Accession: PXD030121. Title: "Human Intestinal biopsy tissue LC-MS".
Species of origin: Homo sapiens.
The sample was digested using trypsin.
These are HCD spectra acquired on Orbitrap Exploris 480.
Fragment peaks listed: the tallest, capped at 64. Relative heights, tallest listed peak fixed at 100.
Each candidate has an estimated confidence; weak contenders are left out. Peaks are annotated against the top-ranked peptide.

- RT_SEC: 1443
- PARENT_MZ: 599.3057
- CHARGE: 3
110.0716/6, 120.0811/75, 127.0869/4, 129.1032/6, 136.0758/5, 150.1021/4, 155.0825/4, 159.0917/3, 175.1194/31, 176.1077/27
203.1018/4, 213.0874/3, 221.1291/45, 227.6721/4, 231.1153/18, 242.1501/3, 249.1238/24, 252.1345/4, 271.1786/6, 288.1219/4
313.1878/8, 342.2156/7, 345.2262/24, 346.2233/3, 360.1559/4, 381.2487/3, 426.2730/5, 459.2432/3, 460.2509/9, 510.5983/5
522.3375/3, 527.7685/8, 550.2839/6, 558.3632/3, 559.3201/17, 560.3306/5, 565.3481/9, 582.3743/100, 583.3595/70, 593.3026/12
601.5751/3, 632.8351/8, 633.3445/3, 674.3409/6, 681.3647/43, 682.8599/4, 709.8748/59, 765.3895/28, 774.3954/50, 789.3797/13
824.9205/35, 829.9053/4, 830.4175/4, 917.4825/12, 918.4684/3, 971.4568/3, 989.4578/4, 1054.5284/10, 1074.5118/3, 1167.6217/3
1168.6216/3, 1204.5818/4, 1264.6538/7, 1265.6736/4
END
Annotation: 175.12 = y1, 345.23 = y3, 460.25 = y4, 559.32 = y5, 674.34 = y6, 789.38 = y7, 917.48 = y8, 459.24 = y8^2, 1054.53 = y9, 527.77 = y9^2, 1167.62 = y10, 1264.65 = y11, 632.84 = y11^2, 681.36 = y12^2, 709.87 = y13^2, 774.40 = y14^2, 824.92 = y15^2, 550.28 = y15^3, 249.12 = b2, 271.18 = y2-17, 765.39 = y14-18^2, 231.12 = b2-18, 360.16 = b3-18, 221.13 = a2, 593.30 = precursor-18^3, 127.09 = internal GP-28, 155.08 = internal GP, 252.13 = internal GPP, 288.12 = internal TEG, 110.07 = H immonium, 120.08 = F immonium, 1168.62 = y10 iso1
Top candidate: FTEGPPLHKDDVN[+0.9840]GIR 0.99
Formula: C79H122N22O26; Matched intensity: 65%; Bonds covered: 14 of 15; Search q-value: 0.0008; Source protein: Matrix metalloproteinase-9 (MMP9, P14780); Residues: 425-440